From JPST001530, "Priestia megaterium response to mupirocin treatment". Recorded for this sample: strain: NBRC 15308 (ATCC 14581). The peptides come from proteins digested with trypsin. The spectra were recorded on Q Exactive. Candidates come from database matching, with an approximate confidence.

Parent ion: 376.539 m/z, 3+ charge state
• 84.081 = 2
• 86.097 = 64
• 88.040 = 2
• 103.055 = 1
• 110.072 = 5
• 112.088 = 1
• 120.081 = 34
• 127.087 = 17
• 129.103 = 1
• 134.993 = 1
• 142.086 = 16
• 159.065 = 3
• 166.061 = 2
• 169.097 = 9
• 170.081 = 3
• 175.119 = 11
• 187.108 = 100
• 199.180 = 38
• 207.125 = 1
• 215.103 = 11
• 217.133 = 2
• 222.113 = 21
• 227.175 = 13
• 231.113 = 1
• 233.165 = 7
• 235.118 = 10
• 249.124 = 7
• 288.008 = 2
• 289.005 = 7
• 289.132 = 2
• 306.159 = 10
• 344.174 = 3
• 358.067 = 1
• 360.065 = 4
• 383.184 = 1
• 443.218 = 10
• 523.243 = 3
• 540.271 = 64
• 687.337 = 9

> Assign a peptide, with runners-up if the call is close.
DVLLFPHMR (99%)

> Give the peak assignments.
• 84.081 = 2 [unknown]
• 86.097 = 64 [Imm-L/I]
• 88.040 = 2 [a1]
• 103.055 = 1 [unknown]
• 110.072 = 5 [Imm-H]
• 112.088 = 1 [Imm-R-NH3]
• 120.081 = 34 [Imm-F]
• 127.087 = 17 [unknown]
• 129.103 = 1 [unknown]
• 134.993 = 1 [unknown]
• 142.086 = 16 [unknown]
• 159.065 = 3 [unknown]
• 166.061 = 2 [unknown]
• 169.097 = 9 [unknown]
• 170.081 = 3 [unknown]
• 175.119 = 11 [y1]
• 187.108 = 100 [a2]
• 199.180 = 38 [internal LL-CO]
• 207.125 = 1 [internal PH-CO]
• 215.103 = 11 [b2]
• 217.133 = 2 [unknown]
• 222.113 = 21 [y3^2]
• 227.175 = 13 [internal LL]
• 231.113 = 1 [unknown]
• 233.165 = 7 [unknown]
• 235.118 = 10 [internal PH]
• 249.124 = 7 [unknown]
• 288.008 = 2 [unknown]
• 289.005 = 7 [unknown]
• 289.132 = 2 [y2-NH3]
• 306.159 = 10 [y2]
• 344.174 = 3 [y5^2]
• 358.067 = 1 [unknown]
• 360.065 = 4 [unknown]
• 383.184 = 1 [unknown]
• 443.218 = 10 [y3]
• 523.243 = 3 [y4-NH3]
• 540.271 = 64 [y4]
• 687.337 = 9 [y5]